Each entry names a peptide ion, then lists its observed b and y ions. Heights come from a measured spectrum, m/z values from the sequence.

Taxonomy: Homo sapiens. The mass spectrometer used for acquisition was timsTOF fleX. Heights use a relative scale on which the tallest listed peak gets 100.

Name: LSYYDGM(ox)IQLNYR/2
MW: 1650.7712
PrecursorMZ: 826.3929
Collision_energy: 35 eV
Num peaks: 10
452.225 100 y3
565.309 60 y4
693.368 26 y5
699.298 77 b6
806.452 22 y6
959.418 43 b8
1010.509 13 y8
1087.476 99 b9
1125.536 40 y9
1200.561 57 b10

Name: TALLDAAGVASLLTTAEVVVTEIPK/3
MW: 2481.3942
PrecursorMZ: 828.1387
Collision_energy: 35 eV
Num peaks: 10
587.340 47 y5
656.361 100 b7
686.408 33 y6
713.383 68 b8
785.477 34 y7
812.451 67 b9
884.545 61 y8
949.546 84 y19(2+)
1013.588 11 y9
1083.604 53 b12

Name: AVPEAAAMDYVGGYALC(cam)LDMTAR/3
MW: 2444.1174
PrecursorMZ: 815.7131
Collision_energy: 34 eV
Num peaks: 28
347.204 25 y3
397.208 58 b4
433.697 66 y7(2+)
468.245 7 b5
478.244 39 y4
490.239 56 y8(2+)
539.282 56 b6
593.271 42 y5
607.289 47 y10(2+)
610.320 52 b7
635.800 62 y11(2+)
664.310 60 y12(2+)
706.355 100 y6
713.844 50 y13(2+)
741.360 17 b8
856.387 53 b9
866.386 82 y7
918.410 38 y16(2+)
979.470 31 y8
1019.450 39 b10
1024.966 19 y19(2+)
1050.507 67 y9
1118.519 7 b11
1138.013 59 y21(2+)
1213.570 34 y10
1232.562 17 b13
1327.613 48 y12
1466.662 32 b15

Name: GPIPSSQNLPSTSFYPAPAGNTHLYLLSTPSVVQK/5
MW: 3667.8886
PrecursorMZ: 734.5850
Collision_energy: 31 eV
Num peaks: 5
365.218 73 b4
452.250 57 b5
914.502 100 y17(2+)
963.028 47 y18(2+)
1296.179 10 y24(2+)

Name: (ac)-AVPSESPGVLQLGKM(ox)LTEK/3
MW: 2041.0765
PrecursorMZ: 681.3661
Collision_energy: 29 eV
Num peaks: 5
866.425 31 b9
866.961 34 y16(2+)
915.487 100 y17(2+)
965.022 15 y18(2+)
1220.652 12 b12